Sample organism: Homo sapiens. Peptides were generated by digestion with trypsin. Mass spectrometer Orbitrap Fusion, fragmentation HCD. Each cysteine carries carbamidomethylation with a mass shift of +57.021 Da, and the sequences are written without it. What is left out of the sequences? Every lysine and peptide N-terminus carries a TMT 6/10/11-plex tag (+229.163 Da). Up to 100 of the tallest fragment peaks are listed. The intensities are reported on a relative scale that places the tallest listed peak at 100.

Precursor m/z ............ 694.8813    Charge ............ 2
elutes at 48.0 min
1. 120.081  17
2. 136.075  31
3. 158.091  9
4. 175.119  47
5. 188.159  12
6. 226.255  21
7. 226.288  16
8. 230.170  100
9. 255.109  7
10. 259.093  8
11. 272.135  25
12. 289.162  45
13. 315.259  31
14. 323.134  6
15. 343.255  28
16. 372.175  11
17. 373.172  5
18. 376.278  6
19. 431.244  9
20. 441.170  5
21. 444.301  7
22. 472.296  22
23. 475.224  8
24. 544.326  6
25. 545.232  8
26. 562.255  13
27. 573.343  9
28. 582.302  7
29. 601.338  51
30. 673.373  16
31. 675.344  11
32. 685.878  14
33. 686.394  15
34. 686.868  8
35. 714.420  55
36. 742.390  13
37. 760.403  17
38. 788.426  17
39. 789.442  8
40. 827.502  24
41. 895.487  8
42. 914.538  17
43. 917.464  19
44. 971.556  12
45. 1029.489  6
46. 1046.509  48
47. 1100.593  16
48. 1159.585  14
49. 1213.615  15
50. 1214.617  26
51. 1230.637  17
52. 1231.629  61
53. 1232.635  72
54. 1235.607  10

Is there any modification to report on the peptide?
No modifications to list.

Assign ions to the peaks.
175.119 y1 +R
289.162 y2 +N
475.224 y4 +GE
562.255 y5 +S
675.344 y6 +L
788.426 y7 +L
917.464 y8 +E
1046.509 y9 +E
343.255 b1 +I
472.296 b2 +E
601.338 b3 +E
714.420 b4 +L
827.502 b5 +L
914.538 b6 +S
971.556 b7 +G
1100.593 b8 +E
158.091 y1-NH3
272.135 y2-NH3
545.232 y5-NH3
1029.489 y9-NH3
315.259 a1
444.301 a2
573.343 a3
685.878 precursor-H2O^2
259.093 internal EE
372.175 internal EEL
230.170 intact tag

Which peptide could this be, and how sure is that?
IEELLSGENR [99%]